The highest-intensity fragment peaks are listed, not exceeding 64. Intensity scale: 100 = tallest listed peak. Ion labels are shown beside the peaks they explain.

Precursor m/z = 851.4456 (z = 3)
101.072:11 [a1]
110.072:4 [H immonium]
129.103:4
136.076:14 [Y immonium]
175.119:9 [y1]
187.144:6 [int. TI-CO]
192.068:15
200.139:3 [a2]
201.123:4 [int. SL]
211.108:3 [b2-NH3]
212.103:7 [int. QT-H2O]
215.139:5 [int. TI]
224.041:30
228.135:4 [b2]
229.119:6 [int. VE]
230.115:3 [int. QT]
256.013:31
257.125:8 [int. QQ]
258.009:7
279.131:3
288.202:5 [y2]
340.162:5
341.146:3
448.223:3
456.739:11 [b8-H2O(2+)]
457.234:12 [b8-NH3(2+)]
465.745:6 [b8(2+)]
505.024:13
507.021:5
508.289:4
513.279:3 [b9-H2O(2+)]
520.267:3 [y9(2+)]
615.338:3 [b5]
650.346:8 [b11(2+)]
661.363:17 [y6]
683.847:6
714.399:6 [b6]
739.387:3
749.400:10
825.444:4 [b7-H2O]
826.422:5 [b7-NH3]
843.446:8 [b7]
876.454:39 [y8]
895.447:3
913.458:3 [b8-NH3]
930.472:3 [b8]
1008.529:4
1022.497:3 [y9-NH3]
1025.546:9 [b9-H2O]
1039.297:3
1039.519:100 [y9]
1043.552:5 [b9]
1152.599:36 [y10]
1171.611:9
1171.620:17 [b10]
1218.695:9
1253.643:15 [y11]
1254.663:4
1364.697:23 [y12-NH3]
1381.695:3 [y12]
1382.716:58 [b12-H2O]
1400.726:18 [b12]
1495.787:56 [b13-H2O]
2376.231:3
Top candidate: QVHHLVESLQQTIYQSGSQTLR
Estimated probability: 99%
Other contenders: -
Modified residues: none; Elemental formula: C110H178N34O36; Precursor error: +0.3 ppm; Bonds covered: 14 of 21; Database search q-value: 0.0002; Precursor neutral mass: 2551.315 Da

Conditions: Organism(s): Bacillus subtilis subsp. subtilis str. 168. Sample conditions: strain: 168. Cleaved with trypsin. Acquisition was done on Q Exactive.